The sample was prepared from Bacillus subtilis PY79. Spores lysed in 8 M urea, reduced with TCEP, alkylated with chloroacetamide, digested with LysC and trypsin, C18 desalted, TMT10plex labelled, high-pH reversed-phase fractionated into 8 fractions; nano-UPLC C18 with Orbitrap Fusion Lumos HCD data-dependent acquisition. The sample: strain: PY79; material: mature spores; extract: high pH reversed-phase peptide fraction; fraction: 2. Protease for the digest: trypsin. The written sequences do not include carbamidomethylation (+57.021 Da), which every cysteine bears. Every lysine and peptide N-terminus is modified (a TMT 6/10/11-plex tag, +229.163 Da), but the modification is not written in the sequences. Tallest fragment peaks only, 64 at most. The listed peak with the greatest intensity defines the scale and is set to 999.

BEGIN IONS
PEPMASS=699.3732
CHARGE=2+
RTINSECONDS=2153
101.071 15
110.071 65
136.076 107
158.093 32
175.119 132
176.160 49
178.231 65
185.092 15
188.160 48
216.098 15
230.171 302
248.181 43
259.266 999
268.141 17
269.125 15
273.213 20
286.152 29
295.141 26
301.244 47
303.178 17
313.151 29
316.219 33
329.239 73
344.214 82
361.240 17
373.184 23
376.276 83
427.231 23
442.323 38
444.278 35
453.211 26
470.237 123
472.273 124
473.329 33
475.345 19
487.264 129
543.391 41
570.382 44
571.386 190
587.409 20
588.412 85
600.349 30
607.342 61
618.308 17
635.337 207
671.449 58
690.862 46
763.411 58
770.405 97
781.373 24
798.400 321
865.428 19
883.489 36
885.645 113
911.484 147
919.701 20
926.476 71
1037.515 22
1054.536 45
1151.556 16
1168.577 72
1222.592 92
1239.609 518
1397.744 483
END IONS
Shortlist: {"NQYYIPSQR": "99%"}
Modifications: only the fixed ones | Elemental formula: C60[13C]4H97N16[15N]O18 | Bonds covered: 7 of 8 | Protein match: Uncharacterized protein YaaC (yaaC, P37526) | Location: 240-248 | Taxon: Bacillus subtilis | Measured neutral mass: 1396.732 Da
Ion assignments: [(101.071, "imm. Q"), (136.076, "imm. Y"), (158.093, "y1-NH3"), (175.119, "y1"), (230.171, "tag ion"), (286.152, "y2-NH3"), (295.141, "PSQ-H2O internal"), (303.178, "y2"), (313.151, "PSQ internal"), (316.219, "a1"), (344.214, "b1"), (373.184, "y3-NH3"), (444.278, "a2"), (470.237, "y4-NH3"), (472.273, "b2"), (487.264, "y4"), (600.349, "y5"), (607.342, "a3"), (618.308, "b3-NH3"), (635.337, "b3"), (690.862, "prec-NH3++"), (763.411, "y6"), (770.405, "a4"), (781.373, "b4-NH3"), (798.400, "b4"), (883.489, "a5"), (911.484, "b5"), (926.476, "y7"), (1037.515, "y8-NH3"), (1054.536, "y8"), (1397.744, "prec")]